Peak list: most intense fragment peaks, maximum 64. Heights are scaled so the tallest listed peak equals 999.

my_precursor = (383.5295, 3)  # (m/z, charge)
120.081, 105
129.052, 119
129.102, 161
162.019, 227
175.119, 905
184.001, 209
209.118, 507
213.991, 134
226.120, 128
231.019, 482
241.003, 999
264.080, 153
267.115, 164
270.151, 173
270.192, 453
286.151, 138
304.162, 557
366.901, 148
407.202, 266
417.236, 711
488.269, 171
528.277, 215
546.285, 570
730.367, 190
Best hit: RLM[Oxidation]ADELER (99%)
Mods: oxidation on M3
Monoisotopic mass: 1147.5656 Da
Precursor error: +1.0 ppm
Intensity explained: 45%
Bond coverage: 6 of 8
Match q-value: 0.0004
From protein: Protein diaphanous homolog 1 (DIAPH1, O60610)
Ions assigned:
- 175.119: y1
- 546.285: y4
- 304.162: y2
- 209.118: b3^2+
- 270.192: b2
- 528.277: y4-H2O
- 488.269: b4
- 286.151: y2-H2O

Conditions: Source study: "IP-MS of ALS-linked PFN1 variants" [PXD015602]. The material is from Homo sapiens. Cleaved with trypsin. Instrument: Q Exactive (fragmentation by HCD).